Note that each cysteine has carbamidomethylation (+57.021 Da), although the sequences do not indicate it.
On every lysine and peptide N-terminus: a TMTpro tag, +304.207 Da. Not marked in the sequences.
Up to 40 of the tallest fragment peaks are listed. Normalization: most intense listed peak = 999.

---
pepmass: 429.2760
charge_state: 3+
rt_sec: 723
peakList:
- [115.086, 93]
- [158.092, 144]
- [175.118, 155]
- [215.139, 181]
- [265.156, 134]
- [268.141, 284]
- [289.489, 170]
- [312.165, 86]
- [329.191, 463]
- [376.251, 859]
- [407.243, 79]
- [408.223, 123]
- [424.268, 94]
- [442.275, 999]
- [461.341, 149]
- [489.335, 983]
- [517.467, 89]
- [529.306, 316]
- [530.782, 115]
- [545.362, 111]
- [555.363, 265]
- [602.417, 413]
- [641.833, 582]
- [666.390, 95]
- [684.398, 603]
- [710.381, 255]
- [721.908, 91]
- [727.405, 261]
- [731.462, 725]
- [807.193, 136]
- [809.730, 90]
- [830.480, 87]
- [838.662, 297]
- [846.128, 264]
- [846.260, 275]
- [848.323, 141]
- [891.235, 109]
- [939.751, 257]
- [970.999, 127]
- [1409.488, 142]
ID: ALIEILAT(-h2o)R (high)
Modified residues: dehydration on T8; Monoisotopic mass: 1284.8090 Da; Mass error: -2.2 ppm; Matched intensity: 56%; Backbone bonds with an ion: 7 of 8; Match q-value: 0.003; Stretches of unproven order: A7-T8
Assigned peaks: 158.092 -> y1-NH3+, 175.118 -> y1+, 312.165 -> y3-NH3+, 329.191 -> y3+, 376.251 -> b1+, 424.268 -> y4-H2O+, 442.275 -> y4+, 461.341 -> a2+, 489.335 -> b2+, 555.363 -> y5+, 602.417 -> b3+, 666.390 -> y6-H2O+, 684.398 -> y6+, 731.462 -> b4+

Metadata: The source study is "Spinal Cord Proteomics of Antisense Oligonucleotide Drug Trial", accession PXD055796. Derived from Homo sapiens. Recorded for this sample: run type: fraction series; material: spinal cord tissue; extract: high-pH reversed-phase peptide fraction; fraction: 28. Protein cleavage by trypsin. Instrument: Orbitrap Astral (fragmentation by HCD).